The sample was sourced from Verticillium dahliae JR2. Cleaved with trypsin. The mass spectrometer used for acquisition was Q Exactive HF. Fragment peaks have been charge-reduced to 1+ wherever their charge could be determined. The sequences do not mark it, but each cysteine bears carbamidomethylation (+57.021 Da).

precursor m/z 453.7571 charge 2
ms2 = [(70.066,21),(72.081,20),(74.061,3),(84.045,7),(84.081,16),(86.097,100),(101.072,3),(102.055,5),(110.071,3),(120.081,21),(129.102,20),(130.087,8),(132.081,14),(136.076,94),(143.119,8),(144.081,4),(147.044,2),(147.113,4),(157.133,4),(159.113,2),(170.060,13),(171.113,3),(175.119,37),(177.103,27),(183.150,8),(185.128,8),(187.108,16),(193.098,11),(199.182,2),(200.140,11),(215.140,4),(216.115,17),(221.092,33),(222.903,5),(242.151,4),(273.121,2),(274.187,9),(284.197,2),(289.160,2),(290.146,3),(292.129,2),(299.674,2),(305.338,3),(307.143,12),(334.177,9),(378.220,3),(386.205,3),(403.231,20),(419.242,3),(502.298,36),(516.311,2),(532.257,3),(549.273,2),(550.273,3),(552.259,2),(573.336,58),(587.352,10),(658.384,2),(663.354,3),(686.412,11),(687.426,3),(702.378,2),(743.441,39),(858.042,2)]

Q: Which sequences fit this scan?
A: YGLAVLDR
Chance of being right: 0.99

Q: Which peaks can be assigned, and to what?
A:
immonium L/I 86.097
immonium Y 136.076
y5 573.336
y7 743.441
y1 175.119
y4 502.298
b2 221.092
immonium V 72.081
y3 403.231
a2 193.098
b3 334.177
GL-CO internal 143.119
LA internal 185.128
GLA internal 242.151
LA-CO internal 157.133
GL internal 171.113
y3-NH3 386.205
y2 290.146
y2-NH3 273.121
LAV internal 284.197

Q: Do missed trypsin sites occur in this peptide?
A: There are none.

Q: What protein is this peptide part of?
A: SMP-30/Gluconolactonase/LRE-like region domain-containing protein (BJF96_g8907, A0A2J8BSL2), residues 85 to 92.

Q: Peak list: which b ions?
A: b2 and b3.

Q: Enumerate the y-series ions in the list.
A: y1, y2, y3, y4, y5 and y7.